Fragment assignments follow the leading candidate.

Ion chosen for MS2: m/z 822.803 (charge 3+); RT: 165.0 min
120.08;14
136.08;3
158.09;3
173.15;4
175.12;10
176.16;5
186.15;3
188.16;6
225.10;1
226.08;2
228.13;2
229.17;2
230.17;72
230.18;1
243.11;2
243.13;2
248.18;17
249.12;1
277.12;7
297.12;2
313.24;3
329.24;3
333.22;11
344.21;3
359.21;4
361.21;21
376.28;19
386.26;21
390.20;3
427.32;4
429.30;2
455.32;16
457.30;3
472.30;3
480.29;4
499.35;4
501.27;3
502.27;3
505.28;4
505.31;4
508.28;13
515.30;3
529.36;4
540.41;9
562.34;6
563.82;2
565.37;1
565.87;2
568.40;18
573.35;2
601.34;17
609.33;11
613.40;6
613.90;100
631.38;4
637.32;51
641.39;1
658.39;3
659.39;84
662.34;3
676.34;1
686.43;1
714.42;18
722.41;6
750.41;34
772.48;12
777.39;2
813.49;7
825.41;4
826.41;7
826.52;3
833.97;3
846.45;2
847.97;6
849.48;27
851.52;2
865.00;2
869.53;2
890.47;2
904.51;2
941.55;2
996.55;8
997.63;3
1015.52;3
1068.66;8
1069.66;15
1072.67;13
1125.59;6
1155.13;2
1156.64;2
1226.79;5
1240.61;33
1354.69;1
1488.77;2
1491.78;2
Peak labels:
  376.28 y1 +K[+229.1629]
  562.34 y3 +GE
  659.39 y4 +P
  772.48 y5 +I
  565.37 y6^2 +K[+229.1629]
  1226.79 y7 +P
  613.90 y7^2
  361.21 b1 +[+229.1629]-M
  508.28 b2 +F
  637.32 b3 +E
  750.41 b4 +I
  849.48 b5 +V
  996.55 b6 +F
  1125.59 b7 +E
  1240.61 b8 +D
  847.97 b10^2 +PK[+229.1629]
  904.51 b11^2 +I
  641.39 y4-H2O
  333.22 a1
  480.29 a2
  609.33 a3
  722.41 a4
  243.13 EI internal
  249.12 FE-CO internal
  277.12 FE internal
  390.20 FEI internal
  427.32 PK[+229.1629]-CO internal
  455.32 PK[+229.1629] internal
  568.40 PK[+229.1629]I internal
  851.52 PK[+229.1629]IPGE internal
  120.08 Imm-F
  230.17 intact tag
Shortlist:
#1 [+229.1629]-MFEIVFEDPK[+229.1629]IPGEK[+229.1629]	0.99
Formula: C107[13C]12H187N20[15N]3O30S; Calculated mass: 2465.3849 Da; Intensity explained: 68%; Bond coverage: 13 of 14

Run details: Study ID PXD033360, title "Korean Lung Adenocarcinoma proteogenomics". Derived from Homo sapiens. Experimental condition: material: lung tissue; clinical group: never-smoker lung adenocarcinoma without EGFR or ALK alteration; extract: tryptic peptides, high-pH reversed-phase fraction, global proteome; fraction: 6. enzyme=trypsin. Precursors were fragmented using HCD; instrument: Q Exactive.